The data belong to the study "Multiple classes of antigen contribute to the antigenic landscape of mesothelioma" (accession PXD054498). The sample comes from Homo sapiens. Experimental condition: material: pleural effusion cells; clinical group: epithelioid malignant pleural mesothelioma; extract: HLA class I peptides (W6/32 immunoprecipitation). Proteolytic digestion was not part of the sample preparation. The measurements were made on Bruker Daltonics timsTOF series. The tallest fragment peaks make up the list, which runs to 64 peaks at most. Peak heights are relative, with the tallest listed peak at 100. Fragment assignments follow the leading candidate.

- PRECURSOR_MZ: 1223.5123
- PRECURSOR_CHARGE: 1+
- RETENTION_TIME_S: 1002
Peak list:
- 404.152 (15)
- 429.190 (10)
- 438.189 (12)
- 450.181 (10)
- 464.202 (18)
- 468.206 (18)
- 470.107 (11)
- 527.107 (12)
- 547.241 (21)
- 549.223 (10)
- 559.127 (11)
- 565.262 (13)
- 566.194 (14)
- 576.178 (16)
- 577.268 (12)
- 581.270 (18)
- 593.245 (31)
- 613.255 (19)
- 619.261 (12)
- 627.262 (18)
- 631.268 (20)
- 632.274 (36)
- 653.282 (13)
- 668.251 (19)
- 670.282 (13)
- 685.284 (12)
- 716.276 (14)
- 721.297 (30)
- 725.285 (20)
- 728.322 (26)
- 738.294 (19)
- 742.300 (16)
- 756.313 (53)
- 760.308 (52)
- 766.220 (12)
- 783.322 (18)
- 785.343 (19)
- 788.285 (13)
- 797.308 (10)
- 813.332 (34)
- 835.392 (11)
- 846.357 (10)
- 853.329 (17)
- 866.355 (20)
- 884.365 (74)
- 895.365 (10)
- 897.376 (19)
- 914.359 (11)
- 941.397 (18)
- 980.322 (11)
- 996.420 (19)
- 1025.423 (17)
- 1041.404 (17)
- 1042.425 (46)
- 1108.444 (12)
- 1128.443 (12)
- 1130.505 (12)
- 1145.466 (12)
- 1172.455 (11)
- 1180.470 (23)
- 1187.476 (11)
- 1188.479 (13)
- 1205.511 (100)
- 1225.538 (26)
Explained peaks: 468.21 [y5+] | 631.27 [y6+ +Y] | 760.31 [y7+ +E] | 464.20 [b4+] | 593.25 [b5+ +E] | 756.31 [b6+ +Y] | 813.33 [b7+ +G] | 884.37 [b8+ +A] | 941.40 [b9+ +G] | 1042.43 [b10+ +T] | 450.18 [y5-H2O+] | 613.26 [y6-H2O+] | 742.30 [y7-H2O+] | 738.29 [b6-H2O+] | 866.36 [b8-H2O+] | 1025.42 [b10-NH3+] | 565.26 [a5+] | 728.32 [a6+] | 785.34 [a7+] | 1205.51 [p-H2O+]
Peptide call: YTAQEYGAGTY, 0.99
Mods: none
Formula: C55H74N12O20
Calculated mass: 1222.5142 Da
Precursor mass error: -7.5 ppm
Explained intensity: 49%
Neutral mass: 1222.505 Da